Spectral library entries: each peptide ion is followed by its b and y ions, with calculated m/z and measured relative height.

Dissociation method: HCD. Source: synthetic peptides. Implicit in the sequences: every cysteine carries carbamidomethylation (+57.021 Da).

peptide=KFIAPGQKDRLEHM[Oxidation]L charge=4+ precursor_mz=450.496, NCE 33
670.3430:999 "y11^2",447.2311:917 "y11^3",460.2918:879 "b4",705.8616:744 "y12^2",507.6159:519 "b13^3",
389.2547:496 "b3",621.8166:466 "y10^2",279.1373:460 "y2",529.2766:315 "y8^2",132.1019:273 "y1",
470.9101:228 "y12^3",493.2769:189 "b9^2",416.1962:164 "y3",557.6276:158 "y14^3",276.1707:151 "b2",
465.2291:150 "y7^2",381.2207:148 "b10^3",593.3058:131 "y9^2",692.3908:110 "b12^2",762.4036:74 "y13^2",
461.9296:56 "b12^3",508.6048:54 "y13^3",760.9202:52 "b13^2",929.4509:47 "y7",407.7156:46 "y6^2",
556.6277:42 "b14^3",814.4240:40 "y6",353.1868:40 "y8^3",1057.5459:32 "y8",279.1759:18 "b5^2"

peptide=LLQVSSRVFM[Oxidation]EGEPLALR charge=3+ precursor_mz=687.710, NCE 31
804.4141:999 "y14^2",917.9777:993 "y16^2",853.9484:945 "y15^2",569.3770:801 "y5",355.2340:476 "b3",
227.1754:450 "b2",760.8981:304 "y13^2",285.1921:238 "y5^2",175.1190:175 "y1",755.4410:146 "y7",
884.4836:104 "y8",974.5197:96 "y17^2",359.2401:78 "y3",682.3556:72 "b12^2",887.4638:70 "b16^2",
472.3242:65 "y4",698.4196:53 "y6",795.4033:52 "b14^2",717.3821:52 "y12^2",288.2030:51 "y2",
1277.6559:38 "y11",1492.7465:36 "b13",851.9453:34 "b15^2",784.4676:32 "b7",516.2631:31 "y9^2",
454.3024:31 "b4"

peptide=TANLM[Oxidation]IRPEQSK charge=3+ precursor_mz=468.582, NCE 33
616.3268:999 "y10^2",651.8453:488 "y11^2",173.0921:442 "b2",559.3054:433 "y9^2",147.1128:344 "y1",
234.1448:246 "y2",588.2988:168 "y5",502.7633:163 "y8^2",1004.5193:159 "y8",857.4839:136 "y7",
362.2034:129 "y3",429.2456:105 "y7^2",744.3999:93 "y6",457.2498:51 "b8^2"

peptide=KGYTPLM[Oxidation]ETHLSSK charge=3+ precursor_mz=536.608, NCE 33
579.7948:999 "y10^2",450.2347:527 "b4",660.3715:516 "b6",531.2684:485 "y9^2",321.1768:427 "y3",
571.3198:423 "y5",801.4101:405 "y7",630.3187:383 "y11^2",672.3675:344 "y6",948.4455:308 "y8",
434.2609:305 "y4",740.3610:252 "y13^2",147.1128:238 "y1",547.2875:230 "b5",234.1448:215 "y2",
1158.5823:195 "y10",336.6874:189 "y6^2",474.7264:181 "y8^2",587.7817:161 "b10^2",286.1635:147 "y5^2",
274.1474:118 "b5^2",731.3558:104 "b13^2",644.3237:98 "b11^2",349.1870:76 "b3",186.1237:74 "b2",
404.2071:69 "b7^2",687.8397:67 "b12^2",1061.5295:67 "y9",1037.4972:63 "b9",936.4495:62 "b8",
807.4069:61 "b7",330.6894:34 "b6^2",711.8503:32 "y12^2",401.2087:29 "y7^2",468.7284:16 "b8^2",
1174.5562:16 "b10",1259.6300:15 "y11"